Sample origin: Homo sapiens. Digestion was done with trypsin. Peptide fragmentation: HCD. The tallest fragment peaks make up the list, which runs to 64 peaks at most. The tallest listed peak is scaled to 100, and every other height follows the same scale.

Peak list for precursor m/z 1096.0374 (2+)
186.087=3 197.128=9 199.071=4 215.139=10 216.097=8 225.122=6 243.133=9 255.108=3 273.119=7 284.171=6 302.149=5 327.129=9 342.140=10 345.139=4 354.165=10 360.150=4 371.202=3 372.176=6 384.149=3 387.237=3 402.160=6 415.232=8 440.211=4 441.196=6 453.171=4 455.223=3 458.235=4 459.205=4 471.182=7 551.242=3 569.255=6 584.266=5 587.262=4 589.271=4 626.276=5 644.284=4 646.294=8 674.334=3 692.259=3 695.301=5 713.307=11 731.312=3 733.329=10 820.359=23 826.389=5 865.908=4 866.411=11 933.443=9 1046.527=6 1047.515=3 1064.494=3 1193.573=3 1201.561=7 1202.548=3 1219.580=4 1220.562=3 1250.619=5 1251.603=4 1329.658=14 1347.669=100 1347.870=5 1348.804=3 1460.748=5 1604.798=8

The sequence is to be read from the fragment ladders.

Neutral mass 2190.060 Da (precursor m/z 1096.0374, 2+).

y ions: C-terminus first, starting mass water plus a proton (19.018):
y2 284.171: +265.153 = a gap that may be H + K (this step gives no order)
y3 371.202: +87.031 = S
y4 458.235: +87.033 = S
y5 589.271: +131.036 = M
y6 646.294: +57.023 = G
y7 733.329: +87.035 = S
y8 820.359: +87.030 = S
y9 933.443: +113.084 = L/I
y10 1046.527: +113.084 = L/I
y12 1250.619: +204.092 = a gap that may be F + G (this step gives no order)
y13 1347.669: +97.050 = P
y14 1460.748: +113.079 = L/I
y16 1604.798: +144.050 = a gap that may be G + S (this step gives no order)
Step from the last y ion to MH+: 586.27 = a stretch that the mass alone does not identify

The b series goes from the N-terminus, and its starting value is a proton (1.007):
b2 243.133: +242.126 = a gap that may be E + L/I, or K + N (this step gives no order)
b3 372.176: +129.043 = E
b4 459.205: +87.029 = S
b5 587.262: +128.057 = Q
b6 644.284: +57.022 = G
b7 731.312: +87.028 = S

What the steps support is (242.126 Da)ESQGSLP(204.092 Da)LLSSGMSS(265.153 Da); they leave the rest open. Read L as L or I.

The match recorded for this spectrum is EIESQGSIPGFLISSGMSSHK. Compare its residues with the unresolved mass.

- EI: calculated 242.127, observed 242.126
- GF: calculated 204.090, observed 204.092
- HK: calculated 265.154, observed 265.153
The peptide's calculated mass is 2190.063 Da.

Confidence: confident
Fragment ions:
- internal-QG, 186.087
- a2, 215.139
- internal-SQ, 216.097
- b2-H2O, 225.122
- b2, 243.133
- internal-SQG-H2O, 255.108
- internal-SQG, 273.119
- y2, 284.171
- internal-PGF, 302.149
- internal-ESQ-H2O, 327.129
- internal-ESQ, 345.139
- b3-H2O, 354.165
- internal-SQGS, 360.150
- y3, 371.202
- b3, 372.176
- internal-ESQG, 402.160
- internal-IPGF, 415.232
- b4-H2O, 441.196
- y4, 458.235
- b4, 459.205
- b5-H2O, 569.255
- b5, 587.262
- y5, 589.271
- b6-H2O, 626.276
- b6, 644.284
- y6, 646.294
- y13++, 674.334
- b7-H2O, 713.307
- b7, 731.312
- y7, 733.329
- y8, 820.359
- b8-H2O, 826.389
- y9, 933.443
- y10, 1046.527
- y12, 1250.619
- y13-H2O, 1329.658
- y13, 1347.669
- y14, 1460.748
- y16, 1604.798